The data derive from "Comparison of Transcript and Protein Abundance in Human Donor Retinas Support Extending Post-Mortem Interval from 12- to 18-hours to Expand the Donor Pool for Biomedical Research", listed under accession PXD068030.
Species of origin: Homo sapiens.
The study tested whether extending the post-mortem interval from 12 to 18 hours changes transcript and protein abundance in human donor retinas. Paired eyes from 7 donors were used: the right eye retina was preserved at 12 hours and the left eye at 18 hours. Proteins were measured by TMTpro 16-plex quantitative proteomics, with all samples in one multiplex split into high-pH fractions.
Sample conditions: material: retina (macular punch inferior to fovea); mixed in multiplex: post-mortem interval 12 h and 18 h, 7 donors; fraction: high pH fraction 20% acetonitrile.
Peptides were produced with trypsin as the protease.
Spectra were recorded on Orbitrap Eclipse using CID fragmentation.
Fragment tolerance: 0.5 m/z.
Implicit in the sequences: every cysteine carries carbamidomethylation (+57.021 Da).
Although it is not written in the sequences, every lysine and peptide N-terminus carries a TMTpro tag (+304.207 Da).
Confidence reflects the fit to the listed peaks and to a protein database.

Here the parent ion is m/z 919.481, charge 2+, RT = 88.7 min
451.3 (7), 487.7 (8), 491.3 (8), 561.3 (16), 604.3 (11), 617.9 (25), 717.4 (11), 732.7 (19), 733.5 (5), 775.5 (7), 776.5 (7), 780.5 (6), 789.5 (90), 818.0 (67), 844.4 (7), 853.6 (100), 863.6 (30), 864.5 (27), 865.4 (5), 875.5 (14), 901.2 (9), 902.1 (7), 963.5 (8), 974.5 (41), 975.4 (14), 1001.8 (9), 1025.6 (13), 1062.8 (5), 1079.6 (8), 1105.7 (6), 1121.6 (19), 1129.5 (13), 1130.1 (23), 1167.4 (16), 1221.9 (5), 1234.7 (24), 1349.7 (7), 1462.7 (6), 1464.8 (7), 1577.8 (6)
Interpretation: ASPSEVVFLDDIGAN 99%
Theoretical neutral mass: 1836.9430 Da
Bond coverage: 9 of 14
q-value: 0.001
From protein: Bifunctional epoxide hydrolase 2 (EPHX2, P34913)
Protein's organism: Homo sapiens
Observed mass: 1836.947 Da
Stretches of unproven order: S2-E5, G13-N15
Annotated peaks: y6 at 604.3 | y7 at 717.4 | b5 at 776.5 | y8 at 864.5 | y8 iso1 at 865.4 | b6 at 875.5 | y9 at 963.5 | b7 at 974.5 | b7 iso1 at 975.4 | y10 at 1062.8 | b8 at 1121.6 | b9 at 1234.7 | b10 at 1349.7 | y14 at 1462.7 | b11 at 1464.8 | b12 at 1577.8